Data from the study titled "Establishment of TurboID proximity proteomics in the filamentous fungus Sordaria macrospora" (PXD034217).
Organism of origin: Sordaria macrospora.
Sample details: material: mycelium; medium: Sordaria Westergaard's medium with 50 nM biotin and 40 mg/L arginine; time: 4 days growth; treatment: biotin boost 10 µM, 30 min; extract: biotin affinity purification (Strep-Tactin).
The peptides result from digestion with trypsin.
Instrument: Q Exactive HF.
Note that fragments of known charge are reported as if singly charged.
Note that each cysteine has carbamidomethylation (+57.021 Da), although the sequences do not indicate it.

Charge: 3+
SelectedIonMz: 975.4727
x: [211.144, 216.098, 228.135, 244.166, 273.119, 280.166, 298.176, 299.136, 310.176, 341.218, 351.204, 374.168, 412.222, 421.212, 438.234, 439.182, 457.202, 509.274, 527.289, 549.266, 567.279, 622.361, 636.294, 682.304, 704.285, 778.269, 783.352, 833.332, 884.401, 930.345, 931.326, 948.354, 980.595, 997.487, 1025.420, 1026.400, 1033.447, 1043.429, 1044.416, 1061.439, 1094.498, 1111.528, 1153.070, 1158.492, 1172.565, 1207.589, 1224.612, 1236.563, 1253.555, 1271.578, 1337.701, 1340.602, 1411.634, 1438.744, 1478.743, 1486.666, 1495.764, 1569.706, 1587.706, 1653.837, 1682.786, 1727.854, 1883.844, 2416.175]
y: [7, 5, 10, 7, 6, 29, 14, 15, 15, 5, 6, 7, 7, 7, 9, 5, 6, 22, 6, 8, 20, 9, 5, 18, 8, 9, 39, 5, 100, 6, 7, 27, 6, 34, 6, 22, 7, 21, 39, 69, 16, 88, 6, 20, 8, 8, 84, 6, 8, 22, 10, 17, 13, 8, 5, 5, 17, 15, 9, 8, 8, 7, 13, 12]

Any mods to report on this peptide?
Nope.

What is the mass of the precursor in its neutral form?
2923.396 Da, obtained as 3 × (m/z − 1.00728).

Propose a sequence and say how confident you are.
TGNTTNDEDLPISAGTILNITTDEQYK
How sure: very high

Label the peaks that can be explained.
211.144 -> int. LP, 216.098 -> int. NT, 228.135 -> int. LN, 273.119 -> b3, 280.166 -> int. PIS-18, 298.176 -> int. PIS, 310.176 -> y2, 341.218 -> int. ILN, 374.168 -> b4, 421.212 -> y3-17, 438.234 -> y3, 457.202 -> b5-18, 549.266 -> y4-18, 567.279 -> y4, 682.304 -> y5, 704.285 -> b7, 783.352 -> y6, 833.332 -> b8, 884.401 -> y7, 930.345 -> b9-18, 931.326 -> b9-17, 948.354 -> b9, 997.487 -> y8, 1033.447 -> a10, 1043.429 -> b10-18, 1044.416 -> b10-17, 1061.439 -> b10, 1094.498 -> y9-17, 1111.528 -> y9, 1158.492 -> b11, 1207.589 -> y10-17, 1224.612 -> y10, 1253.555 -> b12-18, 1271.578 -> b12, 1337.701 -> y11, 1340.602 -> b13-18, 1411.634 -> b14-18, 1438.744 -> y12, 1478.743 -> y13-17, 1486.666 -> b15, 1495.764 -> y13, 1569.706 -> b16-18, 1587.706 -> b16, 1653.837 -> y15, 1682.786 -> b17-18